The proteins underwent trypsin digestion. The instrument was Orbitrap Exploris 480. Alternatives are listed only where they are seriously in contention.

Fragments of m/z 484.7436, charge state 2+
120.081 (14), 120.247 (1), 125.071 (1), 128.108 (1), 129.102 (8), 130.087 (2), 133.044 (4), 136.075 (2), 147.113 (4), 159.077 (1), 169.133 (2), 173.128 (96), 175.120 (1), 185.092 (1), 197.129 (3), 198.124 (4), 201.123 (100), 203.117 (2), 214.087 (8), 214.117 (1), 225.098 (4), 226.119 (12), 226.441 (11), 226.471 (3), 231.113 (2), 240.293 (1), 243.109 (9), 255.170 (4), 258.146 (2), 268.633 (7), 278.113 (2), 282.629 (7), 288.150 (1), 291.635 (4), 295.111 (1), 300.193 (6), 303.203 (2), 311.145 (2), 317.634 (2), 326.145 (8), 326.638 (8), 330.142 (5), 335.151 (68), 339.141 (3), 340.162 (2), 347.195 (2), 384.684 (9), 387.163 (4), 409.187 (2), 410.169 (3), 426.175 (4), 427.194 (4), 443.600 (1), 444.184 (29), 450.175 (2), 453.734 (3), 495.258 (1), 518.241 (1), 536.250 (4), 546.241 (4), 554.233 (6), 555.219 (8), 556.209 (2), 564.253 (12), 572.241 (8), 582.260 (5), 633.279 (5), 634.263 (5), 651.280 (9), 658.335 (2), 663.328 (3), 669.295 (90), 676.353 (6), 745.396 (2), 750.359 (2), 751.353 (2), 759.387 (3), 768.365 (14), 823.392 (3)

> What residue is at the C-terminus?
Serine, i.e. S.

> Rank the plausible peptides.
- SIVPQGGSHS, almost certain

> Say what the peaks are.
int(VP-CO) (169.133), a2 (173.128), int(VP) (197.129), int(PQ-CO) (198.124), b2 (201.123), y2-H2O (225.098), int(PQ) (226.119), y2 (243.109), y6-NH3²⁺ (278.113), b3 (300.193), y7-H2O²⁺ (326.145), y7-NH3²⁺ (326.638), y3 (330.142), y7²⁺ (335.151), int(GGSH) (339.141), int(PQGG) (340.162), y8²⁺ (384.684), y4 (387.163), y5-H2O (426.175), int(PQGGS) (427.194), y5 (444.184), y6-H2O (554.233), y6-NH3 (555.219), int(PQGGSH) (564.253), y6 (572.241), y7-H2O (651.280), y7 (669.295), y8-H2O (750.359), y8 (768.365)

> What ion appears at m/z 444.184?
That peak, m/z 444.184, is y5: the last 5 residues (GGSHS), charge 1+.

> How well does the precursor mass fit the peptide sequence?
The error is +0.3 ppm, given a calculated m/z of 484.7434.